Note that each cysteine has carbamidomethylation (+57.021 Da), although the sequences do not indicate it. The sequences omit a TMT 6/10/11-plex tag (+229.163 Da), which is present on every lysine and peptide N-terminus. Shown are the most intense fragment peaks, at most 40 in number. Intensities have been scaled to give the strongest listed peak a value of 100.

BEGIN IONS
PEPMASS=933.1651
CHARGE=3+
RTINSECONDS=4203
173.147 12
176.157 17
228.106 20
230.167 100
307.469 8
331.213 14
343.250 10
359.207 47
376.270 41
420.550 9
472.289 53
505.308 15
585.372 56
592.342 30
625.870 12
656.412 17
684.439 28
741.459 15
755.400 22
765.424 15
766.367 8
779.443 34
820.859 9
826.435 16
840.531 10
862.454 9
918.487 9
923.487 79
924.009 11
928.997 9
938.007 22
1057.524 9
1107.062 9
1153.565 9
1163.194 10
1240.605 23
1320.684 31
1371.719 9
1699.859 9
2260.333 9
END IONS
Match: Q[Deamidated]LIVGVNKMDSTEPAYSEK (prob. 0.99)
From protein: Elongation factor 1-alpha 2 (Eef1a2, P62631)
Residues whose order the peaks leave open: N7-K8, M9-D10, T12-E13
What each peak is: 230.167 is cleaved tag | 331.213 is a1 | 359.207 is b1 | 376.270 is y1 | 472.289 is b2 | 505.308 is y2 | 585.372 is b3 | 592.342 is y3 | 656.412 is b8 2+ | 684.439 is b4 | 741.459 is b5 | 755.400 is y4 | 779.443 is b10 2+ | 826.435 is y5 | 840.531 is b6 | 923.487 is y6 | 928.997 is b13-H2O 2+ | 938.007 is b13 2+ | 1057.524 is y15 2+ | 1107.062 is y16 2+ | 1153.565 is y8 | 1240.605 is y9

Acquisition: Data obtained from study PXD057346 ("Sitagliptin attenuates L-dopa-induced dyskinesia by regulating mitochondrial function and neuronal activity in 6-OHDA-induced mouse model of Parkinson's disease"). The sample was prepared from Mus musculus. Enzymatic digestion was performed using trypsin. The mass spectrometer used was Orbitrap Exploris 240, with HCD as the fragmentation method.